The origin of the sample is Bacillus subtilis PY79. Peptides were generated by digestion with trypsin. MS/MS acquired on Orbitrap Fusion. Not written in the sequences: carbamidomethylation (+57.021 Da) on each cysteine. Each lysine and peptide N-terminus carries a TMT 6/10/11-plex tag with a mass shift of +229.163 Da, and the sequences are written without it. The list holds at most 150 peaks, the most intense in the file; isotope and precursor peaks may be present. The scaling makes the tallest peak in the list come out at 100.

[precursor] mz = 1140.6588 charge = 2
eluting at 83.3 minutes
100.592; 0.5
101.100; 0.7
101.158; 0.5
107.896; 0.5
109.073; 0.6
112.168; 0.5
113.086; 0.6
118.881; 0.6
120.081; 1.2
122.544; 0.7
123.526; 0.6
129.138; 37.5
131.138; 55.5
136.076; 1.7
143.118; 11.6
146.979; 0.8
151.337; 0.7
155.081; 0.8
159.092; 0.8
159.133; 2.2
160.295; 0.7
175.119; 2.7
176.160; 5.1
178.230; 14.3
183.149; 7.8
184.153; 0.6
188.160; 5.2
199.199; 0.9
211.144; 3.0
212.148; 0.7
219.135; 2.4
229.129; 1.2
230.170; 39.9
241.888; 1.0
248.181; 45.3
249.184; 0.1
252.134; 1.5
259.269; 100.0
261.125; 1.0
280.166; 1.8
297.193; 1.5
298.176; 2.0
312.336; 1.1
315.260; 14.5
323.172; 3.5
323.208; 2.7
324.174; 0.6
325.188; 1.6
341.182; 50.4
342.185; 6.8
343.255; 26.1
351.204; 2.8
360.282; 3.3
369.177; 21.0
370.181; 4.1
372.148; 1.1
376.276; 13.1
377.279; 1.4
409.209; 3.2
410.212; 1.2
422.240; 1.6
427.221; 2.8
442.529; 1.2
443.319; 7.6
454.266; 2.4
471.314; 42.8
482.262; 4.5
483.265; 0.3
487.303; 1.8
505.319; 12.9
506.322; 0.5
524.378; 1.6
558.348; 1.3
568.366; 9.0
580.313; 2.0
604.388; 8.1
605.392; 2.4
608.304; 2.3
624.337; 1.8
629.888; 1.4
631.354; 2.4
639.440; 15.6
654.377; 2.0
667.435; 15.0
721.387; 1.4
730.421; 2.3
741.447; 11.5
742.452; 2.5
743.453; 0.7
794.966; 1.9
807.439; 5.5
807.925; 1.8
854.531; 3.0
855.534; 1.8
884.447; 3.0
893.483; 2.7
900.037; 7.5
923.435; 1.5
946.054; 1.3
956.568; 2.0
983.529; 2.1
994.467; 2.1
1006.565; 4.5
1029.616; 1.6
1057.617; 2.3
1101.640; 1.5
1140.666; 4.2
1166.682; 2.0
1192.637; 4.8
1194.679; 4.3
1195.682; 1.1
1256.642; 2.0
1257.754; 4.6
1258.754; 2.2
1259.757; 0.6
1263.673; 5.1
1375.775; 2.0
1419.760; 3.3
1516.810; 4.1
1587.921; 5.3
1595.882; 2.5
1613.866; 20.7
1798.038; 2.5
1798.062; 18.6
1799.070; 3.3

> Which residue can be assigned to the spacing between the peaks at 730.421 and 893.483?
The residue matching the gap of 163.062 is tyrosine (Y), residue mass 163.063.

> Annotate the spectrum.
- 129.138: reporter ion
- 131.138: reporter ion
- 136.076: immonium Y
- 175.119: y1
- 229.129: y2-NH3
- 230.170: intact tag
- 252.134: internal PPG
- 315.260: a1
- 325.188: internal QPV
- 343.255: b1
- 351.204: internal VPPG
- 422.240: internal QPVP
- 443.319: a2
- 471.314: b2
- 487.303: y5
- 568.366: b3
- 631.354: y7
- 639.440: a4
- 667.435: b4
- 730.421: y8
- 807.439: y17 2+
- 893.483: y9
- 1006.565: y10
- 1192.637: y12
- 1263.673: y13
- 1419.760: y15
- 1516.810: y16
- 1613.866: y17

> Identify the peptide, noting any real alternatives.
LQPVPPGVAGELYVSGAGLAR
Assignment confidence: high

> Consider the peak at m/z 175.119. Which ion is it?
m/z 175.119, ion y1, the last residue (R), charge 1+.

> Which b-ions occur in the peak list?
b1, b2, b3 and b4.

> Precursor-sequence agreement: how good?
Compared with the calculated m/z (1140.6493), the error amounts to +8.3 ppm.